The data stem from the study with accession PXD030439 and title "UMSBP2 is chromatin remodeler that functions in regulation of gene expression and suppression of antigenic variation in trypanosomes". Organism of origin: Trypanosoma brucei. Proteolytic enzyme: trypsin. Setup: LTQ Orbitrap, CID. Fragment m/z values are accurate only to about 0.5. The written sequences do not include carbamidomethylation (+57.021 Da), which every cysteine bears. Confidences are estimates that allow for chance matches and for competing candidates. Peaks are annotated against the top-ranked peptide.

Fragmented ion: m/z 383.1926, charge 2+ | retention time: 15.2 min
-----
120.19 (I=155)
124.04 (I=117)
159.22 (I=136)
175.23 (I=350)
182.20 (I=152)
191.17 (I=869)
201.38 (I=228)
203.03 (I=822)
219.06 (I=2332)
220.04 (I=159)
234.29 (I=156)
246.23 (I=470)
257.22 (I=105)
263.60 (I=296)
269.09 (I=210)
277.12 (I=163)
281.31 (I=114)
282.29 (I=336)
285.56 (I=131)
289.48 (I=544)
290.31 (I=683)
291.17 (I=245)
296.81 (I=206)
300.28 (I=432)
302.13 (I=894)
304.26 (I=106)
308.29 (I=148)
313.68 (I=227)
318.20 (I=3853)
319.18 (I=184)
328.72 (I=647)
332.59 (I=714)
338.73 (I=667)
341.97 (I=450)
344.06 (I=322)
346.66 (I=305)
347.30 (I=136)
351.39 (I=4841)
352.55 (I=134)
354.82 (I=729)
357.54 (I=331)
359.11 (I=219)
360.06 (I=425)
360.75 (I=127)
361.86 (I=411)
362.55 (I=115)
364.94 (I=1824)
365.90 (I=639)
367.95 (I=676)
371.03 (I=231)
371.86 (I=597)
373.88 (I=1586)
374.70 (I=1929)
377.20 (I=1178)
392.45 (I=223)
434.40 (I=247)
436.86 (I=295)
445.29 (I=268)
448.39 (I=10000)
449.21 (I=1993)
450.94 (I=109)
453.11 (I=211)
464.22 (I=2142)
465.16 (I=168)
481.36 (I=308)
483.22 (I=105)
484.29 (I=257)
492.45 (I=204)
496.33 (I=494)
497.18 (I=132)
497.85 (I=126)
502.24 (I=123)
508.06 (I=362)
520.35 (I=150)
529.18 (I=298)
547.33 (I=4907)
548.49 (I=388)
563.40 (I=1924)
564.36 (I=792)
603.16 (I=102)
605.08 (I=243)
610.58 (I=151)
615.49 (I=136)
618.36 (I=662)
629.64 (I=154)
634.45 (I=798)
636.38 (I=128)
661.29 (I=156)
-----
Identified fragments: y1 +R (175.23); y2 +A (246.23); y3 +M (377.20); y4 +A (448.39); y5 +V (547.33); y6 +A (618.36); b2 +M(+15.99)A (219.06); b3 +V (318.20); a2 (191.17); y4 13C (449.21); y5 13C (548.49)
Match: M(+15.99)AVAMAR (confidence 0.99)
Mods: oxidation on M1; Formula: C30H56N10O9S2; Explained intensity: 43%; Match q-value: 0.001; Protein: Inosine-5'-monophosphate dehydrogenase (Tb05.1P6.110, Q57ZS7); Residues: 62-68; Observed mass: 764.371 Da; Order taken from the database: none